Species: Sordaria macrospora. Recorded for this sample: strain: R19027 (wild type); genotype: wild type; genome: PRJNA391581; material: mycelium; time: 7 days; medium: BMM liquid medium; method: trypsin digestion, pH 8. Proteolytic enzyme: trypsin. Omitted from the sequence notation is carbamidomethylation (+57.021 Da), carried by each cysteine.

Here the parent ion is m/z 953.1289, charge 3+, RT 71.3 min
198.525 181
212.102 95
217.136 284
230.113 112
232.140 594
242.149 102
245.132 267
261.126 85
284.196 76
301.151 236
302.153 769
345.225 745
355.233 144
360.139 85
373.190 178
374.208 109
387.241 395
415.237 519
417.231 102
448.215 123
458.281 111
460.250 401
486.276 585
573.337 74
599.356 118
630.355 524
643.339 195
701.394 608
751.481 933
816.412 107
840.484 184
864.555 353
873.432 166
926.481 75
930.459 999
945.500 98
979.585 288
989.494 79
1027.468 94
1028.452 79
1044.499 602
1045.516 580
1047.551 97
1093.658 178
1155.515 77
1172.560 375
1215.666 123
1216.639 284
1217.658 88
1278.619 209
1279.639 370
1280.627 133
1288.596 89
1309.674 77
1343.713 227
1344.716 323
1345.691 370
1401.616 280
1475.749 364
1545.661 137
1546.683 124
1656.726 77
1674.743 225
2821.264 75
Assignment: IMGIIAPASASATGAGSGGDGANGGDAGLDLGR, 98%
Molecular formula: C116H193N37O45S
Theoretical neutral mass: 2856.3672 Da
Precursor error: -0.8 ppm
Matched intensity: 54%
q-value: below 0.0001
Protein match: Sorting nexin MVP1 (SMACR_02076, A0A8S8ZVA5)
Position in protein: 127-159
Neutral mass: 2856.365 Da
Assigned peaks:
212.102,internal-ASA-H2O
217.136,a_2+
230.113,internal-ASA
232.140,y_2+
242.149,internal-AGL
245.132,b_2+
284.196,internal-GII
301.151,internal-ATGA
302.153,b_3+
345.225,y_3+
355.233,internal-GIIA
387.241,a_4+
415.237,b_4+
460.250,y_4+
573.337,y_5+
599.356,b_6+
630.355,y_6+
701.394,y_7+
816.412,y_8+
873.432,y_9+
930.459,y_10+
1027.468,y_11-NH3+
1044.499,y_11+
1172.560,y_13+
1278.619,y_30++
1401.616,y_16+
1545.661,y_18+
1656.726,y_20-NH3+